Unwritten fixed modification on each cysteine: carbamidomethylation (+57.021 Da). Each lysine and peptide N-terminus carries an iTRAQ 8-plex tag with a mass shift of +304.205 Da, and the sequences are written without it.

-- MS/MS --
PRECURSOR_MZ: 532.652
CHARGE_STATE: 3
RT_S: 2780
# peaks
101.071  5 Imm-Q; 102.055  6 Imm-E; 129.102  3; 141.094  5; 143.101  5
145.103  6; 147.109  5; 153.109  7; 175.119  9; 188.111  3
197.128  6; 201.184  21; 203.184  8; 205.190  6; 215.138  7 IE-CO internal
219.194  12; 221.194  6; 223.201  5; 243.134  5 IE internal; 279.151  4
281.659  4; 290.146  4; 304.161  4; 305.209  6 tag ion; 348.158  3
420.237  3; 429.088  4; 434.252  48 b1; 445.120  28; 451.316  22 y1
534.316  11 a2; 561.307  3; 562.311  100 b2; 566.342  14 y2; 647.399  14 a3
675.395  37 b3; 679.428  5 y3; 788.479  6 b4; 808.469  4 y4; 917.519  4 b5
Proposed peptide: EQIIELDK (prob. 99%)
PTMs: only the fixed ones | Chemical formula: C57[13C]14H122N16[15N]2O22 | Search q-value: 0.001 | Residues the ladder does not order: none

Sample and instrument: In terms of species, the sample is from Rattus rattus. Recorded for this sample: material: INS-1E insulinoma cells; strain: INS-1E. Proteins were digested with trypsin. Precursors were fragmented using HCD; instrument: LTQ Orbitrap Velos.